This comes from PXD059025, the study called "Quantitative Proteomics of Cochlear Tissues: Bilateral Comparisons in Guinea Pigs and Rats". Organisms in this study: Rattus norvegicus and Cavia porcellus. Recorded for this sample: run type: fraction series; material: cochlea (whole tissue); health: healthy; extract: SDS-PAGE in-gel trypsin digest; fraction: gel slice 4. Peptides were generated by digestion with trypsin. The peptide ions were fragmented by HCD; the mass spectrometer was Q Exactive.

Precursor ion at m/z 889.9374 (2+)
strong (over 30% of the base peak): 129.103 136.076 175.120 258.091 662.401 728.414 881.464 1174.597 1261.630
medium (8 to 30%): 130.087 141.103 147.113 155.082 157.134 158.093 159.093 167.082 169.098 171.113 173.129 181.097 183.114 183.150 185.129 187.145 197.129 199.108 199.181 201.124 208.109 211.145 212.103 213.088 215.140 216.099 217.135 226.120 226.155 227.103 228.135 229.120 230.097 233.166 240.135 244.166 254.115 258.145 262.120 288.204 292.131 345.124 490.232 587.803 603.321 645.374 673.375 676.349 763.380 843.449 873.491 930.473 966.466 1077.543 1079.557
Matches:
1. FIPC[Carbamidomethyl]SPFSDYVYKR (almost certain, 99%)
Mods: carbamidomethylation on C4
Error: +5.9 ppm
Bond coverage: 7 of 13
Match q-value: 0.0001
Peak annotations:
mz,ion
175.120,y1+
728.414,y5+
843.449,y6+
930.473,y7+
1077.543,y8+
1174.597,y9+
587.803,y9++
1261.630,y10+
158.093,y1-NH3+
233.166,a2+
345.124,int PC[Carbamidomethyl]S
136.076,Y immonium